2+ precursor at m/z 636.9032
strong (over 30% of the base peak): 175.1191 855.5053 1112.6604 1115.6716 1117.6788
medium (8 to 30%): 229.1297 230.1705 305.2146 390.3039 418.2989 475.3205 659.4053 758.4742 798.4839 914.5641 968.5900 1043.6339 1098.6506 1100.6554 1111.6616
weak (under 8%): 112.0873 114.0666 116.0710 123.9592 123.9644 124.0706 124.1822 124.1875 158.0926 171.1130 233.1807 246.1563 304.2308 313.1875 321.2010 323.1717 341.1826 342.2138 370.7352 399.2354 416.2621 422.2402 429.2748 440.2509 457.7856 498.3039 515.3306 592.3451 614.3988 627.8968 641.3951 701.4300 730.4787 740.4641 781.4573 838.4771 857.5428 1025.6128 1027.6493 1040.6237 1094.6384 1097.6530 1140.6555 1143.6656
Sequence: [TMTpro]-LGPSVVGLAR - 0.99
Molecular formula: C51[13C]7H102N14[15N]2O15
Share of listed intensity explained: 42%
Backbone bonds with an ion: 9 of 9
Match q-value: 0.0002
Taxon: Homo sapiens
Residues whose order the peaks leave open: none
Peak identities:
ion	m/z
y9	855.5053
y1	175.1191
b1	418.2989
b5	758.4742
b7	914.5641
a1	390.3039
y8	798.4839
b4	659.4053
tag ion	305.2146
b2	475.3205
y2-17	229.1297
b6	857.5428
y4	416.2621
y1-17	158.0926
b4-18	641.3951
a5	730.4787
y5	515.3306
y9-17	838.4771
y2	246.1563
y4-17	399.2354
b8	1027.6493
immonium R-17	112.0873
b5-18	740.4641
y6	614.3988
y5-17	498.3039
int. PSVVG	440.2509
precursor-18(2+)	627.8968
int. GPSV	341.1826
y7	701.4300
y3-17	342.2138
y8-17	781.4573

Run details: Enzyme used for proteolysis: trypsin. Fragmentation: HCD.